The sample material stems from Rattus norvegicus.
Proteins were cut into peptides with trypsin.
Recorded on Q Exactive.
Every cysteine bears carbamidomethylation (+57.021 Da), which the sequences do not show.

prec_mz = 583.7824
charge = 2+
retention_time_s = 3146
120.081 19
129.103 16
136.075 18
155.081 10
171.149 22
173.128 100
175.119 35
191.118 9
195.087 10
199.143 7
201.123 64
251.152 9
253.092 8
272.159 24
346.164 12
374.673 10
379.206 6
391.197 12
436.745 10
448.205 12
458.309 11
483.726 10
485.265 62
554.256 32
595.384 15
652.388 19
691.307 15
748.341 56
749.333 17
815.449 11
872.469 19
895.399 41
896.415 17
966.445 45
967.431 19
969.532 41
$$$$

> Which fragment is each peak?
175.119 y1 | 391.197 y3 | 554.256 y4 | 691.307 y5 | 346.164 y5^2+ | 748.341 y6 | 374.673 y6^2+ | 895.399 y7 | 448.205 y7^2+ | 966.445 y8 | 483.726 y8^2+ | 201.123 b2 | 272.159 b3 | 173.128 a2 | 195.087 internal GH | 120.081 imm F | 136.075 imm Y

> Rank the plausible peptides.
SLAFGHYSER, 99%

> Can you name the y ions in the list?
y1, y3, y4, y5, y6, y7 and y8.

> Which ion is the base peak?
For m/z 173.128, the assignment is a2: the first 2 residues (SL), charge 1+, minus CO.